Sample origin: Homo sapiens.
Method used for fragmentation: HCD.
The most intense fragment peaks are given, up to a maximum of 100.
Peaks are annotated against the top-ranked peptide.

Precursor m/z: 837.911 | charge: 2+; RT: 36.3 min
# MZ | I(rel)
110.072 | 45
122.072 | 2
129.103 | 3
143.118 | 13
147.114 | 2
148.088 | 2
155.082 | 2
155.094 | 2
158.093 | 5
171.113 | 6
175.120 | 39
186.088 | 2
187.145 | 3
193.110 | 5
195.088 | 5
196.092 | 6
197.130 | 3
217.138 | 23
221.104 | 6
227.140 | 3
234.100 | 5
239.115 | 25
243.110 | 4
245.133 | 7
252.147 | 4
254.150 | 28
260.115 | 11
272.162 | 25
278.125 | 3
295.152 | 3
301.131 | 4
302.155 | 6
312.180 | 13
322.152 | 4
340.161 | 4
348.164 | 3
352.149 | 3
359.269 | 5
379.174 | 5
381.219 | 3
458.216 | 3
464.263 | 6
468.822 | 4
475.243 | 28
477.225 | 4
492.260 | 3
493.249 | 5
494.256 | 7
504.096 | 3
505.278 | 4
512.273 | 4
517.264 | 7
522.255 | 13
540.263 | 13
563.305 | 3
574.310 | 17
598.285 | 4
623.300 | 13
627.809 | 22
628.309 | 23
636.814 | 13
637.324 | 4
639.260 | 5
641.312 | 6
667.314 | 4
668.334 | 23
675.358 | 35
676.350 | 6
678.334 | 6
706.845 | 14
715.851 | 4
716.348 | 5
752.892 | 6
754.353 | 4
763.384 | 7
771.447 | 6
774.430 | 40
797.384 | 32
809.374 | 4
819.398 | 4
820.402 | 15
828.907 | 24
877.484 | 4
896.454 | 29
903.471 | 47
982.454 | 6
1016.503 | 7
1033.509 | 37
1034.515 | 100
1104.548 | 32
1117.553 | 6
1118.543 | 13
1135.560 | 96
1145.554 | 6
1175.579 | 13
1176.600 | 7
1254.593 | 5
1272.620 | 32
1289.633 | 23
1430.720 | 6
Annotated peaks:
110.07: immonium H
143.12: LG-CO internal
158.09: y1-NH3
171.11: LG internal
175.12: y1
217.14: a2
221.10: TH-H2O internal
239.12: TH internal
245.13: b2
254.15: LGT-H2O internal
272.16: LGT internal
295.15: y2-NH3
301.13: YH internal
302.16: b3
312.18: y2
322.15: THT-H2O internal
340.16: THT internal
458.22: y3-NH3
475.24: y3
522.26: b5-H2O
540.26: b5
574.31: y4
623.30: b6-H2O
627.81: y10-H2O^2+
628.31: y10-H2O^2+ M+1
636.81: y10^2+
641.31: b6
675.36: y5
678.33: y11-H2O^2+
706.85: y12-H2O^2+
715.85: y12^2+
716.35: y12^2+ M+1
763.38: y13-H2O^2+
774.43: y6
828.91: prec-H2O^2+
903.47: y7
982.45: b9-H2O
1016.50: y8-H2O
1034.52: y8
1117.55: y9-H2O
1118.54: y9-NH3
1135.56: y9
1272.62: y10
Putative peptide: MLGTHTMEVTVYHR
Confidence: 99%
Mods: none | Formula: C72H115N21O21S2 | Theoretical neutral mass: 1673.8018 Da | Share of listed intensity explained: 67% | Source protein: Melanocyte protein PMEL (PMEL, P40967)